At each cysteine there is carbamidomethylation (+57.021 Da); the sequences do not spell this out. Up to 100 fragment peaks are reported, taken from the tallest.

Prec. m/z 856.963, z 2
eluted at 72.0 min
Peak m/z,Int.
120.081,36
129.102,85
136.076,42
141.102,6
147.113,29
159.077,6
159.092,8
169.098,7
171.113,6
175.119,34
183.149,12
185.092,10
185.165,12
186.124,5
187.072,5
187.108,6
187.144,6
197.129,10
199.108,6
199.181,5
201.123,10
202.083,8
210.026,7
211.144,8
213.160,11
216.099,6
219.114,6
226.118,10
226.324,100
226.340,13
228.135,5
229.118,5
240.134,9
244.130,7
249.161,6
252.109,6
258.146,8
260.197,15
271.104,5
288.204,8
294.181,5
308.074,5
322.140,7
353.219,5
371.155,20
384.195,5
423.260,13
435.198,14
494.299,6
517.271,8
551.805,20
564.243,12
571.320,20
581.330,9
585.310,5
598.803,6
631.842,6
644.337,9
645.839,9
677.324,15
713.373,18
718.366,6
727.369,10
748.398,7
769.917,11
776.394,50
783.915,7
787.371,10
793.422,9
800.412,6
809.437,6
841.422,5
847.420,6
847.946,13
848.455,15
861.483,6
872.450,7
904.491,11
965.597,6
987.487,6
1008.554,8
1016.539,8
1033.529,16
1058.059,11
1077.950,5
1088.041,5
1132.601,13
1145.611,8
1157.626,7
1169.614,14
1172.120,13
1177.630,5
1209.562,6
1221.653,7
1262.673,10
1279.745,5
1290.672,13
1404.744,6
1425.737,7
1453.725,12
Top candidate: RYDEIVKEVSAYIK
Match confidence: 0.99
Formula: C78H125N19O24; Explained intensity: 40%; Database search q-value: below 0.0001; Order not fixed by the main ion series: R1-D3
Marked peaks: 129.10 is y1-H2O, 136.08 is imm(Y), 147.11 is y1, 240.13 is internal VSA-H2O, 258.15 is internal VSA, 260.20 is y2, 322.14 is internal SAY, 423.26 is y3, 435.20 is b3, 494.30 is y4, 517.27 is b8++, 564.24 is b4, 581.33 is y5, 645.84 is b11++, 677.32 is b5, 718.37 is b12-H2O++, 727.37 is b12++, 748.40 is a6, 769.92 is y13-H2O++, 776.39 is b6, 783.92 is b13++, 809.44 is y7, 848.46 is p-NH3++, 904.49 is b7, 1033.53 is b8, 1132.60 is b9, 1262.67 is a11, 1290.67 is b11, 1425.74 is a12, 1453.73 is b12

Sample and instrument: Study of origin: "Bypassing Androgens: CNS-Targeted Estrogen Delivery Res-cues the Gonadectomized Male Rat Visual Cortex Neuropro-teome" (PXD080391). Sample origin: Rattus norvegicus. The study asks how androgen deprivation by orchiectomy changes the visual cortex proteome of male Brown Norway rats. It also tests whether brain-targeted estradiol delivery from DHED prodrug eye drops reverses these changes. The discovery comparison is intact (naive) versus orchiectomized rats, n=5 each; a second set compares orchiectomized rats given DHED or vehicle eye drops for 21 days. Visual cortex homogenized in 8 M urea, reduced, alkylated, trypsin digested, C18 cleanup; nanoLC on PepMap Neo C18 with Orbitrap Exploris 480, positive mode, DDA (90 min gradient) and DIA (60 min, variable 8 m/z windows). The sample: strain: Brown Norway; material: visual cortex; treatment: orchiectomy. The protease used was trypsin. MS/MS acquired on Orbitrap Exploris 480.